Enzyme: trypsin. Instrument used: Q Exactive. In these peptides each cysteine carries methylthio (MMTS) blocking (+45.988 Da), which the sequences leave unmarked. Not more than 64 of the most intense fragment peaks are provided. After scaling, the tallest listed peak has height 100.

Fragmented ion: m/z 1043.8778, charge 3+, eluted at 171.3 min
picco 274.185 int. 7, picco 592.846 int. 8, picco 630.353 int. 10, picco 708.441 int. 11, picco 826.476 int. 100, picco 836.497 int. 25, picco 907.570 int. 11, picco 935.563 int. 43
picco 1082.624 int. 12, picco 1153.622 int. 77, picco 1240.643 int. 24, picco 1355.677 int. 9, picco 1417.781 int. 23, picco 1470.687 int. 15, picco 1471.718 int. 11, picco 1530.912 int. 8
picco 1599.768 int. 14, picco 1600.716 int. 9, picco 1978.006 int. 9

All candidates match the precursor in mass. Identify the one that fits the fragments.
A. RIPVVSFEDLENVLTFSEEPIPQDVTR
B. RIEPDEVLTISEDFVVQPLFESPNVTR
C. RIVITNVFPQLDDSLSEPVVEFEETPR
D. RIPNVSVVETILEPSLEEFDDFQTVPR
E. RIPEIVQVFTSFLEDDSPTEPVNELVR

E, RIPEIVQVFTSFLEDDSPTEPVNELVR. A count of matched b and y ions gives 0 for A, 0 for B, 0 for C, 0 for D and 13 for E.

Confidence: 0.99
Annotated peaks: 274.185: y2; 630.353: y5; 826.476: y7; 1153.622: y10; 1240.643: y11; 1355.677: y12; 1470.687: y13; 1599.768: y14; 708.441: b6; 836.497: b7; 935.563: b8; 1082.624: b9; 1417.781: b12; 907.570: a8